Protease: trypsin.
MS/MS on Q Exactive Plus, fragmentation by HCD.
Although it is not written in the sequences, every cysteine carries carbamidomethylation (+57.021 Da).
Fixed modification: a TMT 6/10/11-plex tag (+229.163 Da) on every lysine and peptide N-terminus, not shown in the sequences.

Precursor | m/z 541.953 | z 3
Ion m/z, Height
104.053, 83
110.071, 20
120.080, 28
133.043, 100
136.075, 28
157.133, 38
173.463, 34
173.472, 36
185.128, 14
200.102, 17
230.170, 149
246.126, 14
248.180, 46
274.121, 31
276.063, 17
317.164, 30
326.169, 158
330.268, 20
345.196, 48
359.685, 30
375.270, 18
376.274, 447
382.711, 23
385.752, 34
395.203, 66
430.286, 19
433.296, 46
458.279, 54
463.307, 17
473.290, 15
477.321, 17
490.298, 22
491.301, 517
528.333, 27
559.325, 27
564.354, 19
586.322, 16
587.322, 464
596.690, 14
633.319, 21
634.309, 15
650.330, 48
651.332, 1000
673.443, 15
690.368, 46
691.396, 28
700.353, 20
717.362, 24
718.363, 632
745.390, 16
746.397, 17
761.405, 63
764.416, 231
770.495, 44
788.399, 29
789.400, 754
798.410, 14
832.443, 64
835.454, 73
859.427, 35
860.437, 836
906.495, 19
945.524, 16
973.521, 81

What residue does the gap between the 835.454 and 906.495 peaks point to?
The gap amounts to 71.041; the matching residue is alanine (A) at residue mass 71.037.

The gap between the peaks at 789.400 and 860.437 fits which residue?
A gap of 71.037 fits alanine (A), residue mass 71.037.

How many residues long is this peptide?
Residues: 10.

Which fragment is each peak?
ion	m/z
y3	651.332
b6	860.437
b5	789.400
b4	718.363
y2	491.301
b3	587.322
y1	376.274
y4	764.416
y3++	326.169
intact tag	230.170
immonium C(cam)	133.043
immonium M	104.053
b7	973.521
y5	835.454
a6	832.443
a5	761.405
b2	458.279
b1	345.196
a4	690.368
internal-AL-CO	157.133
internal-LC	274.121
y3-H2O++	317.164
a3	559.325
y4++	382.711
y3-H2O	633.319
b4-H2O	700.353
a2	430.286
y6	906.495
internal-CD	276.063
a7	945.524
y3-NH3	634.309
y2-H2O	473.290
internal-LC-CO	246.126
internal-AL	185.128

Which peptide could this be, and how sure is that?
DIEMAALCDK, probability 99%